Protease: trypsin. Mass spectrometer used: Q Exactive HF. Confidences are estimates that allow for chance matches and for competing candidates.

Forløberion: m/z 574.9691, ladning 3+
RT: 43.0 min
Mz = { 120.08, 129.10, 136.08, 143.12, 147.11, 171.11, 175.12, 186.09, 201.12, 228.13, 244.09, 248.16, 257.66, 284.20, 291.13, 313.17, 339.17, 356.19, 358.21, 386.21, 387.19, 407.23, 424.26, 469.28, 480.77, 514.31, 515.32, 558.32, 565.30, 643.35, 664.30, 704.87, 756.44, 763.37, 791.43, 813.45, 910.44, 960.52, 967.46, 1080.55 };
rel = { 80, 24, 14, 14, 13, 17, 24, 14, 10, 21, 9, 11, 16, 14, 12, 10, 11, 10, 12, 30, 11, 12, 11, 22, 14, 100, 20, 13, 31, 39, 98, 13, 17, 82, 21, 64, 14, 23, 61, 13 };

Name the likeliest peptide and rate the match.
RTQYDVFGLEPNRK, 0.99

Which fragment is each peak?
120.08 is imm F, 129.10 is y1-H2O+, 136.08 is imm Y, 143.12 is internal-GL-CO, 147.11 is y1+, 171.11 is internal-GL, 257.66 is y4++, 313.17 is y5-H2O++, 386.21 is b3+, 407.23 is y7++, 480.77 is y8++, 514.31 is y4+, 643.35 is y5+, 664.30 is b5+, 756.44 is y6+, 763.37 is b6+, 813.45 is y7+, 910.44 is b7+, 960.52 is y8+, 967.46 is b8+, 1080.55 is b9+